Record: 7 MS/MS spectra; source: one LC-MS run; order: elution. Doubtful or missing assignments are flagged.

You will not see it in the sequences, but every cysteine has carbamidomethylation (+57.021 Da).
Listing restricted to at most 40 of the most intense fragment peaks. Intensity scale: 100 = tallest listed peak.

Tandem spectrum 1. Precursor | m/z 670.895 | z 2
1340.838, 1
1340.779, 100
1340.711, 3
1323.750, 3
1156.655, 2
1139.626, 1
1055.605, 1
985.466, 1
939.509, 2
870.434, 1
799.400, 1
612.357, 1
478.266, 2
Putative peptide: AITVNNVIANRR
Conf.: 60%
Runners-up: none found
Fragment assignments:
m/z 1055.605: y9
m/z 1156.655: y10
m/z 612.357: y5-NH3
m/z 939.509: y8-NH3
m/z 1139.626: y10-NH3
m/z 1340.779: precursor
Probably mixed in: AIATDASYAPAYK (2+, m/z 671.34): y4 478.266, y7 799.400, y8 870.434, y9 985.466

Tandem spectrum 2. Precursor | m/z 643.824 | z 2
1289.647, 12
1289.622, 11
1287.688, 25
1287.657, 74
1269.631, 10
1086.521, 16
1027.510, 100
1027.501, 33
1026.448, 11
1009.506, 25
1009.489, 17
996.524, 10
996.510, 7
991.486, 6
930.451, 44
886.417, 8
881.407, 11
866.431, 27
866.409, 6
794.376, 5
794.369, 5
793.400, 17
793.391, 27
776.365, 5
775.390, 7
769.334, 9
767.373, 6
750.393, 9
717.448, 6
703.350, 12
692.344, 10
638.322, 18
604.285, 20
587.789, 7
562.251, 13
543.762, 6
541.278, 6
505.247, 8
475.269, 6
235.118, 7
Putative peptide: SIGYDIYTAAGR
Conf.: 90%
Runners-up: none found
Intensity explained: 11%
Species: Chryseobacterium nematophagum
Fragment assignments:
m/z 638.322: y6
m/z 866.431: y8
m/z 1086.521: y10
m/z 543.762: y10++
m/z 794.369: b7-H2O

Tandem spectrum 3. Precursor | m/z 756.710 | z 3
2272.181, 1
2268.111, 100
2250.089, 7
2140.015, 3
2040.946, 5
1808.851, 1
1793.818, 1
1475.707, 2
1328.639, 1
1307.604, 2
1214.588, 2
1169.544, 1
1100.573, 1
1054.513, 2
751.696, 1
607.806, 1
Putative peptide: KVTMQNLFHDGGFSSSGVTQK
Conf.: 90%
Runners-up: none found
Intensity explained: 90%
Species: Chryseobacterium nematophagum
Fragment assignments:
m/z 1054.513: y11
m/z 1169.544: y12
m/z 1808.851: y17
m/z 2040.946: y19
m/z 2140.015: y20
m/z 1214.588: b10
m/z 607.806: b10++
m/z 1328.639: b12
m/z 1475.707: b13
m/z 1793.818: b17
m/z 2268.111: precursor

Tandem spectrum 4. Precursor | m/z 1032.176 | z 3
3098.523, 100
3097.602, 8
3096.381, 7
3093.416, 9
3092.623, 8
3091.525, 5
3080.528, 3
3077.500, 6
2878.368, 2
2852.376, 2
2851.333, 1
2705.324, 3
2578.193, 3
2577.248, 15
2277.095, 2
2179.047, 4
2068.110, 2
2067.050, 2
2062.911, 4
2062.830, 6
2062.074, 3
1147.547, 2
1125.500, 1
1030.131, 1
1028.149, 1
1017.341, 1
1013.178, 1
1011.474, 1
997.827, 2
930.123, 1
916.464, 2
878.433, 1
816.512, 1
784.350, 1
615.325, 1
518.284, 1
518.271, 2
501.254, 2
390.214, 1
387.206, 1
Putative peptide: NKFQPSVDCGINGNGSGFREDAVTVLNAK
Conf.: 60%
Runners-up: none found
Fragment assignments:
m/z 2179.047: y21
m/z 1147.547: y22++
m/z 2577.248: y25
m/z 2705.324: y26
m/z 2852.376: y27
m/z 390.214: b3
m/z 518.271: b4
m/z 615.325: b5
m/z 916.464: b8
m/z 2277.095: y22-NH3
m/z 501.254: b4-NH3

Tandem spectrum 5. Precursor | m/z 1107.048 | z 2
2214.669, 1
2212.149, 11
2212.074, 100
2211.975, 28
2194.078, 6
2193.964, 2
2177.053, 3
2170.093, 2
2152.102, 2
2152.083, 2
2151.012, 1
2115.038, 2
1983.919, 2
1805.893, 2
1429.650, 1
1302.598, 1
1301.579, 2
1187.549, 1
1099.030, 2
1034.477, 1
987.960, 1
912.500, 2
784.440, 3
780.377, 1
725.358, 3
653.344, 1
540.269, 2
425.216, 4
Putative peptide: VLTIDEIQNSNNFSNVYSR
Conf.: 90%
Runners-up: none found
Intensity explained: 10%
Fragment assignments:
m/z 425.216: y3
m/z 725.358: y6
m/z 1187.549: y10
m/z 1301.579: y11
m/z 1429.650: y12
m/z 784.440: b7
m/z 912.500: b8
m/z 1983.919: y17-NH3
m/z 653.344: b6-H2O

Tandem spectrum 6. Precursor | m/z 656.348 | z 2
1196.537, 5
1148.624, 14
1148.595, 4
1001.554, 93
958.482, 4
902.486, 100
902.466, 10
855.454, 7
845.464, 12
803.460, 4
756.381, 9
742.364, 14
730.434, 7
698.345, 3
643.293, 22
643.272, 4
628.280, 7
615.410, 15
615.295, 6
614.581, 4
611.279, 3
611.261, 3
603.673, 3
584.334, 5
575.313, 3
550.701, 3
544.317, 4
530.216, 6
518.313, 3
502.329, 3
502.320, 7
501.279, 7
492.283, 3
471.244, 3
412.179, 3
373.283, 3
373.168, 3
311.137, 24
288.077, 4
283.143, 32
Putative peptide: YFVGDDLELLK
Conf.: 99%
Runners-up: none found
Intensity explained: 68%
Species: Chryseobacterium nematophagum
Fragment assignments:
m/z 373.283: y3
m/z 502.320: y4
m/z 615.410: y5
m/z 730.434: y6
m/z 845.464: y7
m/z 902.486: y8
m/z 1001.554: y9
m/z 501.279: y9++
m/z 1148.624: y10
m/z 311.137: b2
m/z 283.143: a2
m/z 471.244: DLEL internal

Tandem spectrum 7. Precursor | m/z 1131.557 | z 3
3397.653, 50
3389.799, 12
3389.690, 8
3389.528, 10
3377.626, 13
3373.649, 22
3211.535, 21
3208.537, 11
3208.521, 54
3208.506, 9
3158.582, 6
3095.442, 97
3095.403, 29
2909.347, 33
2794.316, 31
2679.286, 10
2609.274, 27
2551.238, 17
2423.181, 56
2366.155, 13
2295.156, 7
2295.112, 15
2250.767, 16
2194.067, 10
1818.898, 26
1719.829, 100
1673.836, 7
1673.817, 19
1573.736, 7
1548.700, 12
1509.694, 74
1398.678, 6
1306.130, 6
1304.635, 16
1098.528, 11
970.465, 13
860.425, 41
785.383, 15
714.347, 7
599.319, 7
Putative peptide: AIIWDDAGQGATFEVVPIPDDMKDEVLEYR
Conf.: 90%
Runners-up: none found
Intensity explained: 71%
Species: Chryseobacterium nematophagum
Fragment assignments:
m/z 1509.694: y12
m/z 1719.829: y14
m/z 860.425: y14++
m/z 1818.898: y15
m/z 2194.067: y18
m/z 2295.112: y19
m/z 2366.155: y20
m/z 2423.181: y21
m/z 2551.238: y22
m/z 1304.635: y23++
m/z 2679.286: y24
m/z 2794.316: y25
m/z 2909.347: y26
m/z 3095.442: y27
m/z 3208.521: y28
m/z 599.319: b5
m/z 714.347: b6
m/z 785.383: b7
m/z 970.465: b9
m/z 1098.528: b11
m/z 1673.817: b16

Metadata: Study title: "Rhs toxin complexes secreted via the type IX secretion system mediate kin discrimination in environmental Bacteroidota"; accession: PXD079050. In terms of species, the sample is from Chryseobacterium nematophagum. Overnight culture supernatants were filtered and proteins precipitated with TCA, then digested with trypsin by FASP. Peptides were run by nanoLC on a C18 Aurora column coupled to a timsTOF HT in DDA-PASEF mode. Recorded for this sample: material: culture supernatant (secreted proteins); time: overnight culture; extract: TCA precipitation. Proteins were proteolysed with trypsin. Mass spectrometer: timsTOF HT.